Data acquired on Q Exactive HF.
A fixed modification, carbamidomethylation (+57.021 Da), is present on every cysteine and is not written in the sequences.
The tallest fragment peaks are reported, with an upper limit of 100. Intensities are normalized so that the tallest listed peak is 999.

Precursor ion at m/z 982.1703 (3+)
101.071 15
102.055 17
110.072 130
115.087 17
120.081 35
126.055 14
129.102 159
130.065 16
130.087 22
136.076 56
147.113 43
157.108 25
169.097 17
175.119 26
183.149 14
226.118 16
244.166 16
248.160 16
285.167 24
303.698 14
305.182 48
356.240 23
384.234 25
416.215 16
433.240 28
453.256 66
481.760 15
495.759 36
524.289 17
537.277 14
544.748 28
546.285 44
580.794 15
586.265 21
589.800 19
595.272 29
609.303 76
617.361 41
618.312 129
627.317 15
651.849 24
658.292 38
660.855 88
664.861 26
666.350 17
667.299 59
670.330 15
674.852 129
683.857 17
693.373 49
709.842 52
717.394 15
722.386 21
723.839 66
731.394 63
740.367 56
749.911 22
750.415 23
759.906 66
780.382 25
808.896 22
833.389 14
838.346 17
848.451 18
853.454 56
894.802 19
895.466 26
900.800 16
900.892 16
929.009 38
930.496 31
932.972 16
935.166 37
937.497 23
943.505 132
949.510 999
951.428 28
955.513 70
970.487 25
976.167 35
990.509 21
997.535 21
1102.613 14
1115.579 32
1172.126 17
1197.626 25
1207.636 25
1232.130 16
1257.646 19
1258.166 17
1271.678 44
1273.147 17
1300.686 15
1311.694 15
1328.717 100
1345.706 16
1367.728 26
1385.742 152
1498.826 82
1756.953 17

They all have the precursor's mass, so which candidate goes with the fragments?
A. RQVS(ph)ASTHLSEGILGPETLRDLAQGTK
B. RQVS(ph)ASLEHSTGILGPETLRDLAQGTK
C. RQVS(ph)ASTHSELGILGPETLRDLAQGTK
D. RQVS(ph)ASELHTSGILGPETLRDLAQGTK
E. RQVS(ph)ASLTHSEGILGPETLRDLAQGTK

Option D.

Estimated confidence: fairly high, 95%
Fragment annotation: 101.071: Imm-Q; 102.055: Imm-E; 110.072: Imm-H; 129.102: y1-H2O+; 130.087: y1-NH3+; 147.113: y1+; 248.160: y2+; 285.167: b2+; 305.182: y3+; 356.240: a3+; 384.234: b3+; 416.215: y4-NH3+; 433.240: y4+; 453.256: b4-H3PO4+; 495.759: b9-H3PO4++; 524.289: b5-H3PO4+; 544.748: b9++; 546.285: b10-H3PO4++; 586.265: b10-H2O++; 589.800: b11-H3PO4++; 595.272: b10++; 617.361: y6+; 618.312: b12-H3PO4++; 658.292: b12-H2O++; 664.861: y12++; 667.299: b12++; 674.852: b13-H3PO4++; 693.373: y13++; 723.839: b13++; 731.394: b14-H3PO4++; 740.367: b7-H3PO4+; 749.911: y14++; 750.415: y14++ M+1; 759.906: b15-H3PO4++; 780.382: b14++; 808.896: b15++; 838.346: b7+; 853.454: b8-H3PO4+; 929.009: y18++; 949.510: prec-H3PO4+++; 951.428: b8+; 976.167: prec-H2O+++; 990.509: b9-H3PO4+; 997.535: y19++; 1102.613: y10+; 1115.579: b21-H3PO4++; 1172.126: b22-H3PO4++; 1197.626: y23++; 1207.636: b23-H3PO4++; 1271.678: b24-H3PO4++; 1311.694: y12-NH3+; 1328.717: y12+; 1345.706: y26-H3PO4++; 1367.728: y13-H2O+; 1385.742: y13+; 1498.826: y14+